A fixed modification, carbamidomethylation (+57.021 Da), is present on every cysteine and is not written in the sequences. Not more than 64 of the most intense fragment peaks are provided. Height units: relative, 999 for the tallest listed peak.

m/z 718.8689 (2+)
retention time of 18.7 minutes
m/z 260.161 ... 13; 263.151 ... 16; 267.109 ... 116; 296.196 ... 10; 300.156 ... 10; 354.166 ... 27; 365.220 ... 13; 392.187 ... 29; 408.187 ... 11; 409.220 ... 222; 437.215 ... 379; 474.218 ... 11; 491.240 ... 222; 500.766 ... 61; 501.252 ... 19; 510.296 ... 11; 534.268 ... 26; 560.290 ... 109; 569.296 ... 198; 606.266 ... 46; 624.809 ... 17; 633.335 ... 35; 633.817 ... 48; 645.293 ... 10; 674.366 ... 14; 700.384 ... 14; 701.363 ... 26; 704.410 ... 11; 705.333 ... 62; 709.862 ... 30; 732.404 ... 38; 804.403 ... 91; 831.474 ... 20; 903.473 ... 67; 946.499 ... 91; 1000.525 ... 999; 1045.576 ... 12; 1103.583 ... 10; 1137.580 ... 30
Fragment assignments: 491.240 is y4; 606.266 is y5 +D; 705.333 is y6 +V; 804.403 is y7 +V; 903.473 is y8 +V; 1000.525 is y9 +P; 500.766 is y9 2+; 1137.580 is y10 +H; 569.296 is y10 2+; 633.817 is y11 2+ +E; 300.156 is b3 +GLE; 437.215 is b4 +H; 534.268 is b5 +P; 633.335 is b6 +V; 732.404 is b7 +V; 831.474 is b8 +V; 946.499 is b9 +D; 1045.576 is b10 +V; 474.218 is y4-NH3; 560.290 is y10-H2O 2+; 624.809 is y11-H2O 2+; 409.220 is a4; 704.410 is a7; 709.862 is parent-H2O 2+; 267.109 is int. EH; 296.196 is int. PVV; 510.296 is int. PVVVD
Best candidate: GLEHPVVVDVGCR
P(correct): 99%
Next best: none found
Mods: only the fixed ones
Error: -0.7 ppm
Explained intensity: 94%
Cleavages seen: 9 of 12
From protein: Peptidase, U32 family (MXAN_5839, Q1D047)
Position in protein: 780-792

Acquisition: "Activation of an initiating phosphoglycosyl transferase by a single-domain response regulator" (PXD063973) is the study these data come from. Sample organism: Myxococcus xanthus DK 1622. Experimental condition: strain: DK1622 background; material: cells. Enzyme used for proteolysis: trypsin. Tandem mass spectra were obtained on Orbitrap Exploris 480 by means of HCD fragmentation.